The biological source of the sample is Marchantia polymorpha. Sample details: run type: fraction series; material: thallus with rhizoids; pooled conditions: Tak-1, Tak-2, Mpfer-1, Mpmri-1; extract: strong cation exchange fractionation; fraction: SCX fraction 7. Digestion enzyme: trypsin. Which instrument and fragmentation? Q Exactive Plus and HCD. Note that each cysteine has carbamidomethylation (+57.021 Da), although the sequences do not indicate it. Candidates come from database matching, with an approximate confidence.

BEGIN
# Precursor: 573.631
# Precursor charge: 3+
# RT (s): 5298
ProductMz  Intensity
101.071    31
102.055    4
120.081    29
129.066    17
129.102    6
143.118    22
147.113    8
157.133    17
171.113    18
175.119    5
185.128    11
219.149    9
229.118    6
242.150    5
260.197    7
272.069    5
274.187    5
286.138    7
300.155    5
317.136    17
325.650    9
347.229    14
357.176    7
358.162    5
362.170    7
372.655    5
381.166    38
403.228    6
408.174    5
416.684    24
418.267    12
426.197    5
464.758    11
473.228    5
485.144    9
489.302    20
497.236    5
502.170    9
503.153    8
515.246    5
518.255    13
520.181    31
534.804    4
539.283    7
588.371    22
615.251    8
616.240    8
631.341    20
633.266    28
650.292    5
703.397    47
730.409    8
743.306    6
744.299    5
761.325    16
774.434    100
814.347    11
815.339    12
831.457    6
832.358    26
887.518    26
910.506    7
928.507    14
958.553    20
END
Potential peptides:
1. QCSSGLQAIADVAASIK (confidence 0.99)
Modifications: only the fixed ones
Elemental formula: C71H123N21O26S
Intensity explained: 65%
Backbone bonds with an ion: 12 of 16
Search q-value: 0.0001
Precursor neutral mass: 1717.871 Da
Order not shown by the fragments: Q1-G5
Annotated peaks:
147.113,y1+
260.197,y2+
347.229,y3+
418.267,y4+
489.302,y5+
588.371,y6+
703.397,y7+
774.434,y8+
887.518,y9+
958.553,y10+
520.181,b5+
633.266,b6+
761.325,b7+
832.358,b8+
129.102,y1-H2O+
534.804,y11-H2O++
272.069,b2-NH3+
502.170,b5-H2O+
503.153,b5-NH3+
615.251,b6-H2O+
616.240,b6-NH3+
743.306,b7-H2O+
744.299,b7-NH3+
814.347,b8-H2O+
815.339,b8-NH3+
101.071,a1+
143.118,internal-GL-CO
157.133,internal-AI-CO
171.113,internal-GL
185.128,internal-AI
242.150,internal-LQ
286.138,internal-ADV
300.155,internal-IAD
357.176,internal-ADVA